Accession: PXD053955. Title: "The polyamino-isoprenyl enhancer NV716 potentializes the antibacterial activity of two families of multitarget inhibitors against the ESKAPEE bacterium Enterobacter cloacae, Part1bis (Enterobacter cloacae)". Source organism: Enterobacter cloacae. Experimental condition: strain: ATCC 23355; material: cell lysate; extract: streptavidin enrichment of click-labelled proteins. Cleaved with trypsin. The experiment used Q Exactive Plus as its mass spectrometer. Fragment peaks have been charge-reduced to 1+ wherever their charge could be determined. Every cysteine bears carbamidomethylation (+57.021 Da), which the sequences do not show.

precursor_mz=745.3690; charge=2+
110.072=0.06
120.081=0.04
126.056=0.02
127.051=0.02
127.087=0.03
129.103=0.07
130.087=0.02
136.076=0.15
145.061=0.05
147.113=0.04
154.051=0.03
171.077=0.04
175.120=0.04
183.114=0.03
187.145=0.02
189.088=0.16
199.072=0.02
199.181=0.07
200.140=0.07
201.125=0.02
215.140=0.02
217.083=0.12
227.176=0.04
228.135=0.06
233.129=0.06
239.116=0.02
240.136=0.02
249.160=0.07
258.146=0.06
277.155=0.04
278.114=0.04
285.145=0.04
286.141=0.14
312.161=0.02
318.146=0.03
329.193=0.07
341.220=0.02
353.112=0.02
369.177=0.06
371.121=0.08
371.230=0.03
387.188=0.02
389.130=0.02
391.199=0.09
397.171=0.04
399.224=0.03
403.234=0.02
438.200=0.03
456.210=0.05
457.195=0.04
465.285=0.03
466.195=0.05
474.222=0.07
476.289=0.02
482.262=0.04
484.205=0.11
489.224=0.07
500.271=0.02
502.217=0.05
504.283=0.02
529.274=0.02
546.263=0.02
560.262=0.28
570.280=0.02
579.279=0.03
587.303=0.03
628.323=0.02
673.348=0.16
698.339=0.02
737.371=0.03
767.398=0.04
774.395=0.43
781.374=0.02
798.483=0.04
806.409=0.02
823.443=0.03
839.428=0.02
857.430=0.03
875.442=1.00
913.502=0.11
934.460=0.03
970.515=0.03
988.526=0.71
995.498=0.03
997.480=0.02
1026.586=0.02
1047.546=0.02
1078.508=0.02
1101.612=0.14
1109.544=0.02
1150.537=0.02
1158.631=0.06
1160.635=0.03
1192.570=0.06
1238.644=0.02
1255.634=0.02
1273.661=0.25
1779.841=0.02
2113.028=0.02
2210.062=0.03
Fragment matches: {"175.12": "y(1)", "187.15": "int. LT-CO", "189.09": "a(2)", "199.07": "b(2)-H2O", "199.18": "int. LL-CO", "215.14": "int. LT", "217.08": "b(2)", "227.18": "int. LL", "286.14": "int. N(+0.98)GL", "329.19": "y(3)", "371.12": "b(4)-H2O", "389.13": "b(4)", "399.22": "int. N(+0.98)GLL", "474.22": "a(5)", "484.21": "b(5)-H2O", "489.22": "y(4)", "502.22": "b(5)", "560.26": "y(5)", "628.32": "y(12)-H2O^2+", "673.35": "y(6)", "698.34": "b(7)-H2O", "774.40": "y(7)", "857.43": "y(8)-H2O", "875.44": "y(8)", "970.52": "y(9)-H2O", "988.53": "y(9)", "1101.61": "y(10)", "1158.63": "y(11)", "1273.66": "y(12)"}
Likeliest peptide: SEN(+0.98)GLLTTIACGPR [0.99]
Formula: C61H104N18O23S; Precursor error: -0.5 ppm; Intensity explained: 63%; Backbone bonds with an ion: 11 of 13; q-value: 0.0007; Taxon: Enterobacter cloacae; Precursor neutral mass: 1488.723 Da; Stretches of unproven order: S1-E2, G12-P13